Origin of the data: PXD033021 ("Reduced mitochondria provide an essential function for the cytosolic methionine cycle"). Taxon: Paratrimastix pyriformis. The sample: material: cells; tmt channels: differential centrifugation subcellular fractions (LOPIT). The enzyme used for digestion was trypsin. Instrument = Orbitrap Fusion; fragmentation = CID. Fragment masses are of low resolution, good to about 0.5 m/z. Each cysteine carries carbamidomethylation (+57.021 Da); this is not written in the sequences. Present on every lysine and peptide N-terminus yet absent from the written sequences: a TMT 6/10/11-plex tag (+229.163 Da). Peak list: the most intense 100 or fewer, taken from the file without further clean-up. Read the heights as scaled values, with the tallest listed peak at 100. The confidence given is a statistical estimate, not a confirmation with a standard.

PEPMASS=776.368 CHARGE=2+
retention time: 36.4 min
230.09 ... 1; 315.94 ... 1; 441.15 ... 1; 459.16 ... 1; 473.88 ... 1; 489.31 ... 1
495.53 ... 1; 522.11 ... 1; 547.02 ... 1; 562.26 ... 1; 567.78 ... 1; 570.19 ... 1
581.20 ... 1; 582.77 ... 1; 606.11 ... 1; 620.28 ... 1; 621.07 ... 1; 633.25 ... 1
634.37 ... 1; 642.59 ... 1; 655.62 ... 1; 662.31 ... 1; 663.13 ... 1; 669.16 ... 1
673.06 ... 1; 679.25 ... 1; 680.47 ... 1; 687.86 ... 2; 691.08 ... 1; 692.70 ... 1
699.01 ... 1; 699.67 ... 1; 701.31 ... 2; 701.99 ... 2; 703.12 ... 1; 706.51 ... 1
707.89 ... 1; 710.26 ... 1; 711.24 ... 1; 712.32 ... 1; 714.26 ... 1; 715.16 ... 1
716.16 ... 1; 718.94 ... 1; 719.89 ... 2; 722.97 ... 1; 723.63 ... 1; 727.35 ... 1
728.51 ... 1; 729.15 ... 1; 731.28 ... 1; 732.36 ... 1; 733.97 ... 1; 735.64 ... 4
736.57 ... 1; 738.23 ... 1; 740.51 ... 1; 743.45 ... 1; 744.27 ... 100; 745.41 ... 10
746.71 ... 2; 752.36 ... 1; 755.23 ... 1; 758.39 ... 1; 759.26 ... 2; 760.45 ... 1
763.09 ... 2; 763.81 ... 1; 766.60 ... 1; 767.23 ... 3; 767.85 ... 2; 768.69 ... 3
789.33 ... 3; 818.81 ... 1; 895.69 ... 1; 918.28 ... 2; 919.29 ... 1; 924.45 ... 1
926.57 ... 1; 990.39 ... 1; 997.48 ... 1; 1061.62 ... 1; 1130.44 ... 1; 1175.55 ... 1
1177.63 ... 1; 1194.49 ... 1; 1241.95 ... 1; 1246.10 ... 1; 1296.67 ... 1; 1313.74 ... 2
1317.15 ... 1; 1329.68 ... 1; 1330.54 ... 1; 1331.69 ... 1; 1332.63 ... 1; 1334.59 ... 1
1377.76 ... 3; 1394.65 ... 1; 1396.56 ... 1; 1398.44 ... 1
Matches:
1. QM[+15.9949]EEGVAANSDR (0.90)
Calculated mass: 1550.7198 Da; Cleavages seen: 2 of 11; From protein: V-type proton ATPase subunit G (PAPYR_2501, A0ABQ8URV0); Protein positions: 92-103; Taxon: Paratrimastix pyriformis; Measured neutral mass: 1550.721 Da; Order not fixed by the main ion series: Q1-E4, G5-D11
Marked peaks: precursor-H2O^2 at 767.23, y(8) at 789.33, b(11) at 1377.76